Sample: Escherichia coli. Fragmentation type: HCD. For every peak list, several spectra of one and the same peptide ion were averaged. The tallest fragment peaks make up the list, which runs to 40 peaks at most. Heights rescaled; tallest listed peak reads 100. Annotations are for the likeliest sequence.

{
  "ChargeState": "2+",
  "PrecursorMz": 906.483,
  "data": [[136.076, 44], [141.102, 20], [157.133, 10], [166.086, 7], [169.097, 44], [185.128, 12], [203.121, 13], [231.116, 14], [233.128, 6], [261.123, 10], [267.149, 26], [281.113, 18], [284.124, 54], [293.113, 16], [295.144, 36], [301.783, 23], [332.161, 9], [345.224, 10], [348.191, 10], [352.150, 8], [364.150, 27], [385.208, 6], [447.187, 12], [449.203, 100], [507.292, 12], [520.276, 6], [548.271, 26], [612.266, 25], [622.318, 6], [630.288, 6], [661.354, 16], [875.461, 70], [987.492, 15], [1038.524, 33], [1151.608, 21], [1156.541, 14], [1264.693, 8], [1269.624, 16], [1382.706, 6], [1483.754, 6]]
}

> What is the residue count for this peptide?
A total of 16 residues.

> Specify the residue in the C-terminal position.
Lysine, K.

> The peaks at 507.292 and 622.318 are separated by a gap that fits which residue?
For a gap of 115.026, the match is aspartate (D), with residue mass 115.027.

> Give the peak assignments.
m/z 136.076: immonium Y
m/z 157.133: a_2
m/z 185.128: b_2
m/z 348.191: b_3
m/z 364.150: internal YEA
m/z 507.292: y_4
m/z 520.276: a_5
m/z 548.271: b_5
m/z 622.318: y_5
m/z 630.288: internal PGVDNF
m/z 661.354: b_6
m/z 875.461: y_8
m/z 1038.524: y_9
m/z 1151.608: y_10
m/z 1264.693: y_11

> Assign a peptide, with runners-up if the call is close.
  ALYEAILYPGVDNFVK (confidence 99%)

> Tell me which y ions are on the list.
y4, y5, y8, y9, y10 and y11.

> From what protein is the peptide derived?
Protein TraF (traF, P14497), residues 65 to 80.

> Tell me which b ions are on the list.
b2, b3, b5 and b6.